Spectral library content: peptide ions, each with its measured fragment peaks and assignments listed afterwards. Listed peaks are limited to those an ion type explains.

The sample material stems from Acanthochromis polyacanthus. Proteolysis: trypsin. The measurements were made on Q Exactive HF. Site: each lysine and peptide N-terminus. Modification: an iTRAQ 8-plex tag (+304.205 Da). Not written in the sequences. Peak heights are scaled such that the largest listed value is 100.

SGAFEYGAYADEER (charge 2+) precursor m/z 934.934
102.0550=3 (Imm-E)
112.0871=10 (Imm-R-17)
136.0756=28 (Imm-Y)
157.1094=2 (y1-18)
158.0926=17 (y1-17)
175.1187=100 (y1)
245.0770=5 (DE internal)
277.1183=5 (FE internal)
286.1513=3 (y2-18)
287.1353=8 (y2-17)
292.1298=5 (YGA internal)
304.1611=79 (y2)
305.2112=17 (tag ion)
350.1362=6 (EYG internal)
364.2498=7 (a1)
392.2420=52 (b1)
415.1960=9 (y3-18)
431.2555=7 (b2-18)
433.2037=92 (y3)
449.2623=27 (b2)
492.3068=20 (a3)
502.2855=4 (b3-18)
520.3001=45 (b3)
531.2082=5 (y4-17)
548.2308=13 (y4)
619.2682=14 (y5)
639.3786=9 (a4)
667.3690=22 (b4)
765.3105=5 (y6-17)
768.4199=5 (a5)
782.3322=9 (y6)
796.4115=34 (b5)
853.3602=9 (y7)
893.3677=4 (y8-17)
910.3901=32 (y8)
926.4213=4 (parent-17^2)
931.4835=5 (a6)
959.4815=13 (b6)
1016.4937=14 (b7)
1073.4526=39 (y9)
1087.5341=19 (b8)
1184.4999=6 (y10-18)
1202.4952=16 (y10)
1349.5577=28 (y11)
1420.6029=12 (y12)
1436.6735=8 (b11)
1477.6229=28 (y13)
Confidence: 99%